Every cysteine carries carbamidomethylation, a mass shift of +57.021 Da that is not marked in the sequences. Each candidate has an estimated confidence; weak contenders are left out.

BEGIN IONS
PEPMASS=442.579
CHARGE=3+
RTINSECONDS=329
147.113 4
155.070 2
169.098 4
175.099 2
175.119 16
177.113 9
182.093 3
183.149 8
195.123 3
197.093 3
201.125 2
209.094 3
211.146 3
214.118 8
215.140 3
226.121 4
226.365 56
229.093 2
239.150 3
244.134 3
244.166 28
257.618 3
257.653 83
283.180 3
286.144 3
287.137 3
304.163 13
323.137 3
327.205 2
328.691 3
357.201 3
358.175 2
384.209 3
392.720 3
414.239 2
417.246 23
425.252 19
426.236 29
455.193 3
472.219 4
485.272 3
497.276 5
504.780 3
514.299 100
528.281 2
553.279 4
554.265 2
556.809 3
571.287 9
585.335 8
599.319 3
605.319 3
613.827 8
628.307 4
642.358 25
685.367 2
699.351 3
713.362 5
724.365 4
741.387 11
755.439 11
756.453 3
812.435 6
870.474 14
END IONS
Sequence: LSARGAQGAPLER [0.50]; or LSARGAQGALPER [0.25]
Ions assigned, assuming the first:
* 169.098 = int AP
* 175.119 = y1
* 183.149 = int PL-CO
* 201.125 = b2
* 211.146 = int PL
* 226.121 = int GAP
* 244.166 = a3
* 257.653 = y4²⁺
* 287.137 = y2-NH3
* 304.163 = y2
* 417.246 = y3
* 497.276 = y4-NH3
* 514.299 = y4
* 585.335 = y5
* 642.358 = y6
* 812.435 = b9

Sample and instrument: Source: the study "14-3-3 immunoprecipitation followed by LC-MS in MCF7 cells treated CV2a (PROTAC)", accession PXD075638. organism=Homo sapiens. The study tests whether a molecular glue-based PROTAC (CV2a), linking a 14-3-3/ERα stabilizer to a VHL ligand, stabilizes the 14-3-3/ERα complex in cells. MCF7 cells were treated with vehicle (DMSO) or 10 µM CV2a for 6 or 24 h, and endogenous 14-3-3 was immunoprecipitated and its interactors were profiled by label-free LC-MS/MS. Enzymatic digestion was performed using trypsin. Mass spectrometer Orbitrap Exploris 480, fragmentation HCD.